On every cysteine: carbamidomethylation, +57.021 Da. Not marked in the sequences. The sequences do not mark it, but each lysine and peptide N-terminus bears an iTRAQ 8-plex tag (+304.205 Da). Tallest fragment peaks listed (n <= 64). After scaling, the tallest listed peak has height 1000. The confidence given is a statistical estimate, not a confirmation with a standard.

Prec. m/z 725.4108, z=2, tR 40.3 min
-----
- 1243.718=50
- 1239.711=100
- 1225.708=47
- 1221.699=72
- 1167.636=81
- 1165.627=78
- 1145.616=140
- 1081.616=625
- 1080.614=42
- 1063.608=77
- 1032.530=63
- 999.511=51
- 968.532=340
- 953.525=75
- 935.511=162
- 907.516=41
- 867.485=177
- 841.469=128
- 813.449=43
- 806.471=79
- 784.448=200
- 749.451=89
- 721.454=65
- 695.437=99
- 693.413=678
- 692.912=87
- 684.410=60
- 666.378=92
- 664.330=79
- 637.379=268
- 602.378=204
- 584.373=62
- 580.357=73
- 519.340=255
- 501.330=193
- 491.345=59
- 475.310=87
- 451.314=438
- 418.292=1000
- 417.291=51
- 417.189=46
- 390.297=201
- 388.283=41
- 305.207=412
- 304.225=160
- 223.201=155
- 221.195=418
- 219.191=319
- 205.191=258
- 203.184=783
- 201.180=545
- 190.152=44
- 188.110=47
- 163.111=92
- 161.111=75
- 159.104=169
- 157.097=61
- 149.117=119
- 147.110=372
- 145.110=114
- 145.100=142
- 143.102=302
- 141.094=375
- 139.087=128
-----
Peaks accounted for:
- 390.297: a1+
- 418.292: b1+
- 451.314: y1+
- 491.345: a2+
- 501.330: b2-H2O+
- 519.340: b2+
- 580.357: y2+
- 602.378: b3-CH4SO+
- 637.379: y3+
- 666.378: b3+
- 693.413: precursor-CH4SO++
- 749.451: b4-CH4SO+
- 784.448: y4+
- 806.471: b5-CH4SO+
- 813.449: b4+
- 867.485: y5-CH4SO+
- 935.511: b6-CH4SO+
- 968.532: y6-CH4SO+
- 999.511: b6+
- 1032.530: y6+
Candidate peptides:
1. LTM(+15.99)FGEK | almost certain, 99%
Chemical formula: C51[13C]14H108N14[15N]2O18S | Calculated mass: 1448.8159 Da | Precursor error: -6.1 ppm | Explained intensity: 39% | Measured neutral mass: 1448.807 Da | Cleavage: one end was not made by the enzyme | Order taken from the database: none

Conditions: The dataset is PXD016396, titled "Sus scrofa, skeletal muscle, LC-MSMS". The sample derives from Sus scrofa domesticus. Conditions of this sample: run type: fraction series; strain: Duroc x Landrace x Large White crossbred; material: longissimus dorsi skeletal muscle; multiplexed diets: control (1.31% lysine), lysine deficiency (0.83% lysine), lysine rescue, pooled reference; fraction: 14. enzyme=trypsin. Fragmentation by HCD; spectra measured on Orbitrap Fusion.